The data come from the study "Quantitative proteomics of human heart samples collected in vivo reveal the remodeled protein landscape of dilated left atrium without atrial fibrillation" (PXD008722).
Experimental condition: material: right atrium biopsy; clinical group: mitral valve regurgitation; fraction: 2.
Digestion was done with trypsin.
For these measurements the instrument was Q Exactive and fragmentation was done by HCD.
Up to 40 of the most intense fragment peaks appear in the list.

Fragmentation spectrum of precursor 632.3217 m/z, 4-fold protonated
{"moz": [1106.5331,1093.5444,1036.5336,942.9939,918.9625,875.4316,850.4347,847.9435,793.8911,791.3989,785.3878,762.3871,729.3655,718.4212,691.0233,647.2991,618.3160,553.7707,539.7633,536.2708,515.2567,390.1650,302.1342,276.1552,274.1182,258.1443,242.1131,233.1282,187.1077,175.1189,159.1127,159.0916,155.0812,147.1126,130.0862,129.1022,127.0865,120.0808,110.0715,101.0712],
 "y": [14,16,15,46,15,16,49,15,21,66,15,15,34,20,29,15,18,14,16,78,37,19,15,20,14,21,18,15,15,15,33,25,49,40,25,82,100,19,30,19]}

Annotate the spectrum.
147.1126 → y1 +K
276.1552 → y2 +E
536.2708 → y4 +PY
793.8911 → y13^2
850.4347 → y14^2 +I
942.9939 → y16^2 +GK
691.0233 → y17^3 +W
1093.5444 → y18^2 +D
729.3655 → y18^3
762.3871 → y19^3 +V
791.3989 → y20^3 +S
155.0812 → b2 +GP
242.1131 → b3 +S
875.4316 → b16^2
129.1022 → y1-H2O
130.0862 → y1-NH3
258.1443 → y2-H2O
647.2991 → y5-NH3
127.0865 → a2
159.1127 → int SV-CO
187.1077 → int SV
302.1342 → int SVD
390.1650 → int PYE
101.0712 → imm. Q
159.0916 → imm. W

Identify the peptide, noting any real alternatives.
GPSVDWGKIQRPPEDSIQPYEK, almost certain

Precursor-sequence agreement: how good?
Calculated m/z: 632.3210; error: +1.0 ppm.

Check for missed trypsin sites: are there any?
The peptide has 1, after K8.

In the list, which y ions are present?
y1, y2, y4, y13, y14, y16, y17, y18, y19 and y20.

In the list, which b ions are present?
b2, b3 and b16.